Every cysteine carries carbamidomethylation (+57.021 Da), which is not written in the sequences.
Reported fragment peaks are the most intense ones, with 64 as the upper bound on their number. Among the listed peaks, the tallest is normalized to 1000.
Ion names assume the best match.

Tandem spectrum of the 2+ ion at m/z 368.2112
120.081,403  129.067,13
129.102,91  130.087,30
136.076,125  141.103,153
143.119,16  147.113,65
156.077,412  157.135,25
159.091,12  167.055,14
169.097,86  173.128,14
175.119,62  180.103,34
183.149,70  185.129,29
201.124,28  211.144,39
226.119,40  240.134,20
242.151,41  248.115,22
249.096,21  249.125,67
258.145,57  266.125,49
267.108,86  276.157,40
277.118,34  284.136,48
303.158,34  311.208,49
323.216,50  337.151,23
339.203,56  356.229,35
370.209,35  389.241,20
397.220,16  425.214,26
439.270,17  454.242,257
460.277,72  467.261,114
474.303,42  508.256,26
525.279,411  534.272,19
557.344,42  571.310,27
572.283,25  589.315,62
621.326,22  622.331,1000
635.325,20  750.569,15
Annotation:
129.067 → internal-AG
141.103 → internal-PA-CO
156.077 → y1
169.097 → internal-PA
183.149 → a2
211.144 → b2
226.119 → internal-PAG
242.151 → internal-LQ
266.125 → y2-H2O
267.108 → y2-NH3
284.136 → y2
303.158 → y6-NH3^2+
311.208 → a4
339.203 → b4
370.209 → internal-AGLQ
397.220 → y3
454.242 → y4
467.261 → internal-PAGLQ
508.256 → y5-NH3
525.279 → y5
622.331 → y6
Plausible peptides:
1) LPAGLQH, almost certain
Modified residues: none
Elemental formula: C33H54N10O9
Share of listed intensity explained: 64%
Backbone bonds with an ion: 6 of 6
Protein: Podocin (NPHS2, Q9NP85)
Residues: 270-276
Protein's organism: Homo sapiens
Termini: one end was not made by the enzyme

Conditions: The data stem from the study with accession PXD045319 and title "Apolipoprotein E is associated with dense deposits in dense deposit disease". The specimen is from Homo sapiens. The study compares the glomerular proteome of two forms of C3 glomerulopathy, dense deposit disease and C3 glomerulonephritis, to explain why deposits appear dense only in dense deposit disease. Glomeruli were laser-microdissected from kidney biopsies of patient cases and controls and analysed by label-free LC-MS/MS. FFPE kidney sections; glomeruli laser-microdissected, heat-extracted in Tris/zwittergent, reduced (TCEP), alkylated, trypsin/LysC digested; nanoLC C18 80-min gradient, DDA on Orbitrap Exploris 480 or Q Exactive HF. Experimental condition: material: laser-microdissected glomeruli (FFPE kidney biopsy). Protease: trypsin.